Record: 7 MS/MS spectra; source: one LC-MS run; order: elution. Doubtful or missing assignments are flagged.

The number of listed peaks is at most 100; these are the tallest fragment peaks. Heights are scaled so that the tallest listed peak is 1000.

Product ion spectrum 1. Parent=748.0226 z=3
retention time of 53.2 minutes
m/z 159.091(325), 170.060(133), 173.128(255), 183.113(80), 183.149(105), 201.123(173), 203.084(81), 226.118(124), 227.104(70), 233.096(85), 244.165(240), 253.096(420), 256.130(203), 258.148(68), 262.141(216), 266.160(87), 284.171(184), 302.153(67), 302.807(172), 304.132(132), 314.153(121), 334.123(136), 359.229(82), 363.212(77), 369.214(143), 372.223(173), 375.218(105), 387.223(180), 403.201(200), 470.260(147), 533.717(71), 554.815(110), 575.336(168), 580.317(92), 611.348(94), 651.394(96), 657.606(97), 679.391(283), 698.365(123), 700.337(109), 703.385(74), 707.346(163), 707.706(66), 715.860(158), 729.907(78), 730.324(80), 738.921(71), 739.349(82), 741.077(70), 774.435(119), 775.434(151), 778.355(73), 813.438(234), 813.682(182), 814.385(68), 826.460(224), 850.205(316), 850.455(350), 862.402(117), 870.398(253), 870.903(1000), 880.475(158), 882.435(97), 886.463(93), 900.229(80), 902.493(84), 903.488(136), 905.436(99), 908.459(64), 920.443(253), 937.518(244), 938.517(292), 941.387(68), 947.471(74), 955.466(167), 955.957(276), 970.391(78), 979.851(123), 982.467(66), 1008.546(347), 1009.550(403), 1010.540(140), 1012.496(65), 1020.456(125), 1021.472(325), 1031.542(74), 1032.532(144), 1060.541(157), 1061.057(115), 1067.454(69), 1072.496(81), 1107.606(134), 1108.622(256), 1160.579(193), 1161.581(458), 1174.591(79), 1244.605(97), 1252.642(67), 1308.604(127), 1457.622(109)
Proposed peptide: VTMAVPEDLREACSNENVHK (fairly high, 90%)
Peaks accounted for: 284.171 [y(2)]; 700.337 [y(12)(2+)]; 870.903 [y(15)(2+)]; 920.443 [y(16)(2+)]; 955.957 [y(17)(2+)]; 1021.472 [y(18)(2+)]; 201.123 [b(2)]; 403.201 [b(4)]; 266.160 [y(2)-H2O]; 183.113 [b(2)-H2O]; 314.153 [b(3)-H2O]; 173.128 [a(2)]
Further peaks fit a co-eluting peptide: WM[+15.9949]EEQAQSLIDK (2+, m/z 747.35): 262.141 [y(2)]; 334.123 [b(2)]; 575.336 [y(5)]; 774.435 [y(7)]; 902.493 [y(8)]; 1031.542 [y(9)]; 1160.579 [y(10)]

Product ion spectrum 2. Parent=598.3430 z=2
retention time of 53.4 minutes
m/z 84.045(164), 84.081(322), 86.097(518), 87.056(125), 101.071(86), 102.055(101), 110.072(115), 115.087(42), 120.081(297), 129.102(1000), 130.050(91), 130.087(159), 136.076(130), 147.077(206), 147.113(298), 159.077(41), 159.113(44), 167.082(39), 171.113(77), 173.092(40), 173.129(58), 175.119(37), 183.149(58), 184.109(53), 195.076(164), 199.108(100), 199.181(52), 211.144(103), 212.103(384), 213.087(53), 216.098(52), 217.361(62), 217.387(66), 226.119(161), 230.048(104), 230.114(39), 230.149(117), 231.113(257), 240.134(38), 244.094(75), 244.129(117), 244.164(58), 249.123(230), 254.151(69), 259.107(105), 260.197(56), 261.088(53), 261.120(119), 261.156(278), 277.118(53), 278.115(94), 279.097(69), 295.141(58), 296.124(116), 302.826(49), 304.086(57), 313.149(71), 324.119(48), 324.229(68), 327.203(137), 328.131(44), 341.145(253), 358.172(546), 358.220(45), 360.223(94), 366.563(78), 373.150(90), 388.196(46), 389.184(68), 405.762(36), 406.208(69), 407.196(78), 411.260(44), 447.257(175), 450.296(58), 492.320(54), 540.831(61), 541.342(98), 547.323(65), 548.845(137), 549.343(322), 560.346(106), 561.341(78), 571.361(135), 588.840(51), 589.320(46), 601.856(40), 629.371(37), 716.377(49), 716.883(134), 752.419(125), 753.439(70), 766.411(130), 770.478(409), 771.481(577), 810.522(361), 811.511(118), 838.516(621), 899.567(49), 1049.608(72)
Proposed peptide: GTLLRSPLPNQ (high, 98%)
Peaks accounted for: 147.077 [y(1)]; 261.120 [y(2)]; 358.172 [y(3)]; 159.077 [b(2)]; 541.342 [b(5)]; 838.516 [b(8)]; 1049.608 [b(10)]; 130.050 [y(1)-NH3]; 244.094 [y(2)-NH3]; 341.145 [y(3)-NH3]; 254.151 [b(3)-H2O]; 244.164 [a(3)]; 810.522 [a(8)]; 84.045 [Imm-Q-NH3]; 86.097 [Imm-L/I]; 87.056 [Imm-N]; 101.071 [Imm-Q]

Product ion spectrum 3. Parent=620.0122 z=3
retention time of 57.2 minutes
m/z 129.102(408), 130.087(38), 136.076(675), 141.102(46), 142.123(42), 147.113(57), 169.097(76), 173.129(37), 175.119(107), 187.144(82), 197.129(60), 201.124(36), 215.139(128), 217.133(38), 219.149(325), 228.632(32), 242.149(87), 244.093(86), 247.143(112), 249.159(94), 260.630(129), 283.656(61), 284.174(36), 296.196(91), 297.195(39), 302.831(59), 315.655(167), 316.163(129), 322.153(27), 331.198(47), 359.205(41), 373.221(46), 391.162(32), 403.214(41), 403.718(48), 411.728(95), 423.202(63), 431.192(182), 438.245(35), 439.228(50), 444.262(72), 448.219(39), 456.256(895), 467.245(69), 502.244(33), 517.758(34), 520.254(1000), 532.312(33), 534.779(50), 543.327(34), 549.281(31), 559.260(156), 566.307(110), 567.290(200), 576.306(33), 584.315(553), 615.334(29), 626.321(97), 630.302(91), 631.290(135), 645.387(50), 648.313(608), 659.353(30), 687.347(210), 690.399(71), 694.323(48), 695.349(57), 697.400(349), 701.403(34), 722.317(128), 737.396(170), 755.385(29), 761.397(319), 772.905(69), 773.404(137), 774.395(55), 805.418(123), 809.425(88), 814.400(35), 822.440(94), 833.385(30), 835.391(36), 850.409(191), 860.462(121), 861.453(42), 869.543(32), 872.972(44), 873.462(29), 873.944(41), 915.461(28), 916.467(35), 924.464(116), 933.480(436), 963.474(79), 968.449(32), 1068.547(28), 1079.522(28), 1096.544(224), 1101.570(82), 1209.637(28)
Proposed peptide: LTVAPFKGGTLFGGEVHK (fairly high, 90%)
Peaks accounted for: 147.113 [y(1)]; 284.174 [y(2)]; 626.321 [y(6)]; 773.404 [y(7)]; 1101.570 [y(11)]; 615.334 [y(12)(2+)]; 737.396 [y(14)(2+)]; 772.905 [y(15)(2+)]; 822.440 [y(16)(2+)]; 872.972 [y(17)(2+)]; 215.139 [b(2)]; 543.327 [b(11)(2+)]; 129.102 [y(1)-H2O]; 130.087 [y(1)-NH3]; 755.385 [y(7)-H2O]; 197.129 [b(2)-H2O]; 296.196 [b(3)-H2O]; 187.144 [a(2)]

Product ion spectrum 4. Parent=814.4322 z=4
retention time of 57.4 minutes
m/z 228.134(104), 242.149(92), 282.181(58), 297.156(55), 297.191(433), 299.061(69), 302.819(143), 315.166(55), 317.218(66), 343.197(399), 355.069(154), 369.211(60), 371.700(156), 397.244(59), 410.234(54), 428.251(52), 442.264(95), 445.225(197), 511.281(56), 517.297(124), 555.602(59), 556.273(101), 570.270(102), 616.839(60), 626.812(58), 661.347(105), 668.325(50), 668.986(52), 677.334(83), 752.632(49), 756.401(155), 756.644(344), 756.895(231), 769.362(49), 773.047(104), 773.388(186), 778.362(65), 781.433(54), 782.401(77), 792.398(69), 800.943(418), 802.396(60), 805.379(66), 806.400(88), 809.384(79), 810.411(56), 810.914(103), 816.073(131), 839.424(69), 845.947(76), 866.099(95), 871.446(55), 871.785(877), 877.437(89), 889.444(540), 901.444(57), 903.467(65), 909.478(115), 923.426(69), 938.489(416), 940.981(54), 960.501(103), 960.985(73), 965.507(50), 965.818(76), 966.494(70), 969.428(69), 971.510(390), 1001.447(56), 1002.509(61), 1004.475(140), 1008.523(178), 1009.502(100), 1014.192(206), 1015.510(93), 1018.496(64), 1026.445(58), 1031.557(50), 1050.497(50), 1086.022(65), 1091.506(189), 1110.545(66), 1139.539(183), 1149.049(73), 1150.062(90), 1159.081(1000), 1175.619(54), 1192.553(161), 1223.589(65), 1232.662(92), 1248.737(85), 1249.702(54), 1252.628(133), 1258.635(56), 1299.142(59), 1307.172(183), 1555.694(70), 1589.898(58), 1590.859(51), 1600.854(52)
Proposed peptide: TLQVSLPAKPANDNDEFEKQRTAAIAEVAK (fairly high, 90%)
Peaks accounted for: 317.218 [y(3)]; 517.297 [y(5)]; 781.433 [y(14)(2+)]; 845.947 [y(15)(2+)]; 903.467 [y(16)(2+)]; 960.501 [y(17)(2+)]; 1110.545 [y(20)(2+)]; 1159.081 [y(21)(2+)]; 773.047 [y(21)(3+)]; 1258.635 [y(23)(2+)]; 839.424 [y(23)(3+)]; 1307.172 [y(24)(2+)]; 871.785 [y(24)(3+)]; 909.478 [y(25)(3+)]; 938.489 [y(26)(3+)]; 971.510 [y(27)(3+)]; 1014.192 [y(28)(3+)]; 343.197 [b(3)]; 442.264 [b(4)]; 428.251 [y(4)-H2O]; 1009.502 [y(18)-NH3(2+)]; 1150.062 [y(21)-H2O(2+)]; 511.281 [b(5)-H2O]; 282.181 [int. LPA]; 297.156 [int. QVS-H2O]; 297.191 [int. PAK]; 315.166 [int. QVS]; 369.211 [int. SLPA]; 397.244 [int. VSLP]; 773.388 [y(21)(3+) M+1]

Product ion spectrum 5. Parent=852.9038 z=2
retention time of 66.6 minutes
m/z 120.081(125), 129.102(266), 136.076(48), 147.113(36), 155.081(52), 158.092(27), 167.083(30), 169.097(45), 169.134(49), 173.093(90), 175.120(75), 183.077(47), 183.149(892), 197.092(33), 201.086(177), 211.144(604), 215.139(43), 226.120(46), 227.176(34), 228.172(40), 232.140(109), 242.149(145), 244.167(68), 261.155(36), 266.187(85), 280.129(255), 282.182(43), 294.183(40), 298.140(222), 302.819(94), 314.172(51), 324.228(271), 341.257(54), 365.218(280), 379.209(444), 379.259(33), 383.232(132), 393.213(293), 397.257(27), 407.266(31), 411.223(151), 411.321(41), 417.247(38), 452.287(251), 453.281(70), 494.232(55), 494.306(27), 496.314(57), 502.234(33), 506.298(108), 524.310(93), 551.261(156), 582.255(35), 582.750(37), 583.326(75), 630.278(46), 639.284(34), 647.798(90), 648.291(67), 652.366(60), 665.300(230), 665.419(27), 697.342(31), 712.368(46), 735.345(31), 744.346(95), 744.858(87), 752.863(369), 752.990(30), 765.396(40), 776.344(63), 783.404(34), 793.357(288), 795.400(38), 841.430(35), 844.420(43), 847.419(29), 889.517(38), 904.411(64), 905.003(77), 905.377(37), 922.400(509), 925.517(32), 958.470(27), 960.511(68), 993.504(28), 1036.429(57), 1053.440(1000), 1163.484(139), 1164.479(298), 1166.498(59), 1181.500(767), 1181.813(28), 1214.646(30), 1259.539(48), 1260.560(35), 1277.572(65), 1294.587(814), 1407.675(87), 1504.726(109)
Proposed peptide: EAPILQMEQNGDFGR (high, 99%)
Peaks accounted for: 175.120 [y(1)]; 232.140 [y(2)]; 379.209 [y(3)]; 494.232 [y(4)]; 551.261 [y(5)]; 665.300 [y(6)]; 793.357 [y(7)]; 922.400 [y(8)]; 1053.440 [y(9)]; 1181.500 [y(10)]; 1294.587 [y(11)]; 647.798 [y(11)(2+)]; 1407.675 [y(12)]; 1504.726 [y(13)]; 752.863 [y(13)(2+)]; 201.086 [b(2)]; 298.140 [b(3)]; 411.223 [b(4)]; 524.310 [b(5)]; 652.366 [b(6)]; 783.404 [b(7)]; 158.092 [y(1)-NH3]; 905.377 [y(8)-NH3]; 1163.484 [y(10)-H2O]; 1164.479 [y(10)-NH3]; 639.284 [y(11)-NH3(2+)]; 744.346 [y(13)-NH3(2+)]; 183.077 [b(2)-H2O]; 280.129 [b(3)-H2O]; 393.213 [b(4)-H2O]; 506.298 [b(5)-H2O]; 765.396 [b(7)-H2O]; 173.093 [a(2)]; 496.314 [a(5)]; 169.097 [int. AP]; 183.149 [int. PI-CO]; 211.144 [int. PI]; 227.176 [int. IL]; 242.149 [int. LQ]; 282.182 [int. API]; 324.228 [int. PIL]; 452.287 [int. PILQ]; 502.234 [int. LQME]; 583.326 [int. PILQM]; 712.368 [int. PILQME]; 120.081 [Imm-F]

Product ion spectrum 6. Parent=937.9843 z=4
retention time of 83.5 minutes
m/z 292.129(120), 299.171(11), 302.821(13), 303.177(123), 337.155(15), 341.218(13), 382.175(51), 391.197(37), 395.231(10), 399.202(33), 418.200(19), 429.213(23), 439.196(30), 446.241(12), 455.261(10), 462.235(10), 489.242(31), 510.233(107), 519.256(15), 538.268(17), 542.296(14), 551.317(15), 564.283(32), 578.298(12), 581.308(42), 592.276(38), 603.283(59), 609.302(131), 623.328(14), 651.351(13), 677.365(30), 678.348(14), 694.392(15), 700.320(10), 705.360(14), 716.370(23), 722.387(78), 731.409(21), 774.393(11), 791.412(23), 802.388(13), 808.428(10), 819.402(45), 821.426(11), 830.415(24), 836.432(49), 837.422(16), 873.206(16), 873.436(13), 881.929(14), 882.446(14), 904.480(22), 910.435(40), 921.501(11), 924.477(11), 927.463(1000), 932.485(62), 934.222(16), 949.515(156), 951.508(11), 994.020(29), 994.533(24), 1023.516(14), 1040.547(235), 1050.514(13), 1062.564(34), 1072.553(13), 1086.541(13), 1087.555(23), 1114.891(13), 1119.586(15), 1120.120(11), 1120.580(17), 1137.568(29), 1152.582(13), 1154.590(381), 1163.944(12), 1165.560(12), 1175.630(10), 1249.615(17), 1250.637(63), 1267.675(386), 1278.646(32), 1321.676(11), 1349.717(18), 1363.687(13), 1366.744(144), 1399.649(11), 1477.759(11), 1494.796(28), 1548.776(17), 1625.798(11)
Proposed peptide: FNKEQQNAFYEILHLPNLTEEQRNGFIQSLK (low, 60%)
Peaks accounted for: 994.020 [y(17)(2+)]; 1062.564 [y(18)(2+)]; 1175.630 [y(20)(2+)]; 1321.676 [y(22)(2+)]; 1120.580 [y(28)(3+)]; 519.256 [b(4)]; 1399.649 [b(11)]; 700.320 [b(11)(2+)]; 1625.798 [b(13)]; 881.929 [b(14)(2+)]; 651.351 [y(11)-H2O(2+)]; 716.370 [y(12)-NH3(2+)]

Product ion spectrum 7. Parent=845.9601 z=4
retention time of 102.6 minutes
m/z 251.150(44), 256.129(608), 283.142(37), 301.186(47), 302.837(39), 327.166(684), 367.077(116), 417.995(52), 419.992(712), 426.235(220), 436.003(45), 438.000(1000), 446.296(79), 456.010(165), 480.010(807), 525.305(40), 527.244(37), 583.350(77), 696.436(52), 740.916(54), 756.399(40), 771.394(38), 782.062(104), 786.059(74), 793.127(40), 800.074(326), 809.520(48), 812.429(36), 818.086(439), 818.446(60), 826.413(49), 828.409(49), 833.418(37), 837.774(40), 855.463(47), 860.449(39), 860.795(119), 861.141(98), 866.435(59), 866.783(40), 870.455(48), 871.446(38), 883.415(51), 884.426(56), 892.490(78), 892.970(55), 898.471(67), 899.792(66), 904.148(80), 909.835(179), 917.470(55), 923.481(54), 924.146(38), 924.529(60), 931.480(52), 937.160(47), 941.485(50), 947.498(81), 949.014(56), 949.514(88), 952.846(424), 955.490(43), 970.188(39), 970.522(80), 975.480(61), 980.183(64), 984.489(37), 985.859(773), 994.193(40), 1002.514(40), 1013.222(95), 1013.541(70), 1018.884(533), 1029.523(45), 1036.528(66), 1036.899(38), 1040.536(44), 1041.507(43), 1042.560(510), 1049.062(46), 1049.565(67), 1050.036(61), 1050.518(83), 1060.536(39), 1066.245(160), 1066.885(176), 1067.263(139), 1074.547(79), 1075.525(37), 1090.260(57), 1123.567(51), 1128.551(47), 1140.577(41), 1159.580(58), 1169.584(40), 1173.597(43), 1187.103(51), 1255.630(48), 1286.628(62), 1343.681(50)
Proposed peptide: [+42.0106]-AAAAVVEFQRAQSLLSTDREASIDILHSIVK (high, 99%)
Peaks accounted for: 446.296 [y(4)]; 583.350 [y(5)]; 696.436 [y(6)]; 809.520 [y(7)]; 924.529 [y(8)]; 740.916 [y(13)(2+)]; 892.490 [y(16)(2+)]; 949.014 [y(17)(2+)]; 1049.062 [y(19)(2+)]; 860.795 [y(23)(3+)]; 909.835 [y(24)(3+)]; 952.846 [y(25)(3+)]; 985.859 [y(26)(3+)]; 1018.884 [y(27)(3+)]; 1042.560 [y(28)(3+)]; 1066.245 [y(29)(3+)]; 256.129 [b(3)]; 327.166 [b(4)]; 426.235 [b(5)]; 525.305 [b(6)]; 782.062 [b(22)(3+)]; 1286.628 [b(24)(2+)]; 949.514 [y(17)(2+) M+1]; 1049.565 [y(19)(2+) M+1]

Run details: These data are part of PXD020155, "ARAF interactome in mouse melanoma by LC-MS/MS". The analysed material came from Mus musculus. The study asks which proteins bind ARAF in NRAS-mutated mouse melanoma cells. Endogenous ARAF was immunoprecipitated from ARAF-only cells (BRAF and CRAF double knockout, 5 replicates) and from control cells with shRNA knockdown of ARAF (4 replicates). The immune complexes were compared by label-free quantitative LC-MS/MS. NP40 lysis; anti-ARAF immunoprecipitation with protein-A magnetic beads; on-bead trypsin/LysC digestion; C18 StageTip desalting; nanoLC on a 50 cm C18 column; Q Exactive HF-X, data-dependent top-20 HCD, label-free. Sample details: strain: NRAS-mutated mouse melanoma cells; material: cultured melanoma cells; medium: HAM F-12 with 10% fetal bovine serum; extract: anti-ARAF immunoprecipitation, on-bead tryptic digest. Proteins were digested with trypsin. The measurements used Q Exactive HF-X as the mass spectrometer and HCD for fragmentation.